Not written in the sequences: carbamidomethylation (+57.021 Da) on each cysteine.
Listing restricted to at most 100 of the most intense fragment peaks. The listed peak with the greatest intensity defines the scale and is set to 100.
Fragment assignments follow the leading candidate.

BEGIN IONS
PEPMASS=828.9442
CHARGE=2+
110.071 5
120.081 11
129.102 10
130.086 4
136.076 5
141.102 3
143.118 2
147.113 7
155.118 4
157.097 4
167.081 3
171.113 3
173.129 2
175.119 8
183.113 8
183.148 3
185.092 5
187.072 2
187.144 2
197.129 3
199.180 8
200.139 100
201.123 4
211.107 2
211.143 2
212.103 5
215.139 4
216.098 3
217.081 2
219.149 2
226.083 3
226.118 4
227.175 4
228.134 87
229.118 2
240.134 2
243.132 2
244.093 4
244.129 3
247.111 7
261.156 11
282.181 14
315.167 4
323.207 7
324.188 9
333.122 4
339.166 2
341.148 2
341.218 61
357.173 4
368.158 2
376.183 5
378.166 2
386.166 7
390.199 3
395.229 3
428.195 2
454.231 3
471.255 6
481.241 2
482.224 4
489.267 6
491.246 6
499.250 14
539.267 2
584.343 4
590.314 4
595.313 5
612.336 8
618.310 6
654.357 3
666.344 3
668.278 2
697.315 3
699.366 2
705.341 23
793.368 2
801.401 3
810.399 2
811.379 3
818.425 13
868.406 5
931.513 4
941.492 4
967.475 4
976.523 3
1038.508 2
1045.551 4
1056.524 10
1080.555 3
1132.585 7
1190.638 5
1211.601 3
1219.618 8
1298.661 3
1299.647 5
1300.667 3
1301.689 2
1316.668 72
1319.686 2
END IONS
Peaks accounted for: 129.102 y1-H2O, 130.086 y1-NH3, 147.113 y1, 157.097 int. PS-CO, 167.081 int. PS-H2O, 173.129 int. LS-CO, 183.113 int. LS-H2O, 183.148 int. IP-CO, 185.092 int. PS, 199.180 int. LI-CO, 200.139 a2, 201.123 int. LS, 211.107 b2-NH3, 211.143 int. IP, 215.139 int. EL-CO, 217.081 int. SE, 227.175 int. LI, 228.134 b2, 229.118 int. LD, 243.132 int. EL, 244.129 y2-NH3, 261.156 y2, 315.167 int. SNL, 323.207 b3-H2O, 324.188 b3-NH3, 341.218 b3, 376.183 y3, 386.166 int. PSSN, 471.255 y4-H2O, 489.267 y4, 499.250 int. PSSNL, 584.343 a6, 595.313 b6-NH3, 612.336 b6, 618.310 y5, 705.341 y6, 801.401 y7-NH3, 818.425 y7, 931.513 y8, 1045.551 y9, 1132.585 y10, 1219.618 y11, 1298.661 y12-H2O, 1299.647 y12-NH3, 1316.668 y12
Sequence: NLIPSSNLLSELDNK
Estimated probability: 99%
Theoretical neutral mass: 1655.8730 Da
Precursor mass error: +0.5 ppm
Bonds covered: 13 of 14
Observed mass: 1655.874 Da
Order taken from the database: N1-L2

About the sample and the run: Species listed for the study: Spodoptera frugiperda and Trichoplusia ni. Experimental condition: strain: Sf21; material: cells; extract: tryptic peptides, high pH reversed-phase prefractionated; method: MaxQuant Andromeda peak list, HCD FTMS. The peptides come from proteins digested with trypsin. The software merged each recognised isotope cluster into one peak at charge 1.